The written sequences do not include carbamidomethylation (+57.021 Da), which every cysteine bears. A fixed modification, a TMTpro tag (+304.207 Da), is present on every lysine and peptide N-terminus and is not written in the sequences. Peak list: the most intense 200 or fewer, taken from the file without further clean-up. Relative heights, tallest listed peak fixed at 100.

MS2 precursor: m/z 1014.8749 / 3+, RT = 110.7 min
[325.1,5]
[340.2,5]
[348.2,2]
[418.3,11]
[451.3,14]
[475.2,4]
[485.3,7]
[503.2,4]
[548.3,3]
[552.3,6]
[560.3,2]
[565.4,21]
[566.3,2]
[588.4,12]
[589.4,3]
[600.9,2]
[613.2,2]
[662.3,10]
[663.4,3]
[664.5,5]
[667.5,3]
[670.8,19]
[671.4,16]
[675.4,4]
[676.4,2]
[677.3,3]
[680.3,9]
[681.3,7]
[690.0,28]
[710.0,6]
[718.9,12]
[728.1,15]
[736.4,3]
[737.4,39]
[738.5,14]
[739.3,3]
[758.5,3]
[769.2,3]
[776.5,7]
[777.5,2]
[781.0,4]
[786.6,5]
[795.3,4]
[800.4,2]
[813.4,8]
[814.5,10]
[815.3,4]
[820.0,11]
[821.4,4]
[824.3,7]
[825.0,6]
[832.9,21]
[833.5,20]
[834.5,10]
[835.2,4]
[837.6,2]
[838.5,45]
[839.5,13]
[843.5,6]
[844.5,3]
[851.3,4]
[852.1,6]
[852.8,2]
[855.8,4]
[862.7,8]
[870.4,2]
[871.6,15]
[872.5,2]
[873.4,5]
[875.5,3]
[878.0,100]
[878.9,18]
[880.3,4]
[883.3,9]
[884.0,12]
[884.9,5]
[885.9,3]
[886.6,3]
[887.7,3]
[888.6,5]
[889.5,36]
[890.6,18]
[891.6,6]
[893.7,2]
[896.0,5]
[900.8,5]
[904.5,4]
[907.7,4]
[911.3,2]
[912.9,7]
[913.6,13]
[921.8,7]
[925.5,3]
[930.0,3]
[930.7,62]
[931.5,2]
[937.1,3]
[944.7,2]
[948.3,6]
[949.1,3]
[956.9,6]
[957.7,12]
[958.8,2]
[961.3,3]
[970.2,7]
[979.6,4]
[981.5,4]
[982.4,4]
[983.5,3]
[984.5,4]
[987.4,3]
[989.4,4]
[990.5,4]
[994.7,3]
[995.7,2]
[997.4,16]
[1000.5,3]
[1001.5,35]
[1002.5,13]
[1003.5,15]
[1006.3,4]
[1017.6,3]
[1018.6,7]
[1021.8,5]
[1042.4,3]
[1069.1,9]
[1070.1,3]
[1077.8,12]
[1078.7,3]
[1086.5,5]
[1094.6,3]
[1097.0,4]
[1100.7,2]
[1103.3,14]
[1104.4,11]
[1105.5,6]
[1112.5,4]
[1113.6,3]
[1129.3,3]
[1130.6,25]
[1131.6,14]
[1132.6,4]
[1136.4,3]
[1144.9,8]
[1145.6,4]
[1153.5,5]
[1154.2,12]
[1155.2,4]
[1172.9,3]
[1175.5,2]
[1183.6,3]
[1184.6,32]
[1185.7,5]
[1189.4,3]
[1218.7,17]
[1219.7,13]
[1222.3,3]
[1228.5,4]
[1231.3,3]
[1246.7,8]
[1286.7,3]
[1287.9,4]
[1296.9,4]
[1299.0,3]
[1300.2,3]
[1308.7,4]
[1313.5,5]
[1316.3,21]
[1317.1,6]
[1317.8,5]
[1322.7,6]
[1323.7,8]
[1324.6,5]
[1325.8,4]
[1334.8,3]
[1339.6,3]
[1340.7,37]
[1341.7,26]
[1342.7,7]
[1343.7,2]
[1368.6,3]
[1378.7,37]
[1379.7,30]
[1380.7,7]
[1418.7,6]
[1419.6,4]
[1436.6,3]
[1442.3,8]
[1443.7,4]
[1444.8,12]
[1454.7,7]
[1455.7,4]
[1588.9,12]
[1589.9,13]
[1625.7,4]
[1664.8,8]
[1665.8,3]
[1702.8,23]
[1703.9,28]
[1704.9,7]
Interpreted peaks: 451.3 y1 +K; 565.4 y2 +N; 680.3 y3 +D; 737.4 y4 +G; 838.5 y5 +T; 1001.5 y6 +Y; 1130.6 y7 +E; 1340.7 y9 +PI; 670.8 y9^2; 1454.7 y10 +N; 728.1 y10^2; 1664.8 y12 +PL; 832.9 y12^2; 1077.8 y16^2; 1184.6 y18^2 +TI; 418.3 b1 +L; 475.2 b2 +G; 588.4 b3 +I; 675.4 b4 +S; 776.5 b5 +T; 889.5 b6 +I; 1017.6 b7 +Q; 1218.7 b9 +SN; 1378.7 b10 +C; 690.0 b10^2; 1588.9 b12 +PL; 1702.8 b13 +N; 1103.3 b17^2; 662.3 y3-H2O; 758.5 b5-H2O; 871.6 b6-H2O; 566.3 y2 13C; 589.4 b3 13C; 663.4 y3-H2O 13C; 676.4 b4 13C; 777.5 b5 13C; 839.5 y5 13C; 872.5 b6-H2O 13C; 890.6 b6 13C; 1002.5 y6 13C; 1131.6 y7 13C; 1219.7 b9 13C; 1341.7 y9 13C; 1379.7 b10 13C; 1455.7 y10 13C; 1589.9 b12 13C; 1665.8 y12 13C; 1703.9 b13 13C
Interpretation: LGISTIQSNCPLNPIEYTGDNK [firm]
Precursor error: +1.3 ppm
Explained intensity: 44%
Bond coverage: 18 of 21
Taxon: Rattus norvegicus
Order not shown by the fragments: S8-N9, P11-L12, P14-I15

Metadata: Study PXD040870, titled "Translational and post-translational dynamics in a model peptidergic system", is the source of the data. Origin (species): Rattus norvegicus. Experimental condition: strain: Sprague Dawley; material: supraoptic nucleus (neuronal cell bodies); group: treatments mixed within TMT plex: control and 48 h water deprivation; fraction: 13. The peptides result from digestion with trypsin. Fragmentation was carried out by CID, with Orbitrap Fusion Lumos as the instrument. The fragment scans are low resolution (about ±0.5 m/z).